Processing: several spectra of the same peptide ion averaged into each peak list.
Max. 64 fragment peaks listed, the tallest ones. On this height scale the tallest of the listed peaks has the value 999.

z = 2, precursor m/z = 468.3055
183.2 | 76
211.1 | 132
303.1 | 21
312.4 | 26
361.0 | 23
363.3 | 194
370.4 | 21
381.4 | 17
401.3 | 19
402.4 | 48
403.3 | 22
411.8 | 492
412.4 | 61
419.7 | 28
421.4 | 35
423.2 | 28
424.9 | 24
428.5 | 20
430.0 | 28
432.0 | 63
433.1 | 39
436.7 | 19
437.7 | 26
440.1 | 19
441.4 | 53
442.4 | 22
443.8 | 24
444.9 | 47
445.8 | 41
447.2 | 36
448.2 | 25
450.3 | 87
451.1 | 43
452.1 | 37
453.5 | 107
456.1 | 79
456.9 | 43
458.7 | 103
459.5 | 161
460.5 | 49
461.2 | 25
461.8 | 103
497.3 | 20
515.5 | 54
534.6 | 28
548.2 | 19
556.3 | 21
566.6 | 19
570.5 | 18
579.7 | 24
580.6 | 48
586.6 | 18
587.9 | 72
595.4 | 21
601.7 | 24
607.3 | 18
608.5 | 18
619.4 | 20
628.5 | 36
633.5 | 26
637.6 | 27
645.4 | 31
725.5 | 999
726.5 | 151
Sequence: LPPILVQR (99%)
Formula: C44H78N12O10 | Intensity explained: 56% | Cleavages seen: 6 of 7 | Protein: Translation initiation factor IF-2, mitochondrial (SPBC1271.15c, O59683) | Residues: 580-587
Marked peaks: 402.4 (y3), 515.5 (y4), 628.5 (y5), 725.5 (y6), 363.3 (y6(2+)), 411.8 (y7(2+)), 211.1 (b2), 421.4 (b4), 633.5 (b6), 183.2 (a2), 459.5 (precursor-H2O(2+)), 726.5 (y6 M+1)

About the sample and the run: The sample is from Schizosaccharomyces pombe. Fragmentation mode: CID. MS2 resolution: low (0.5 m/z tolerance).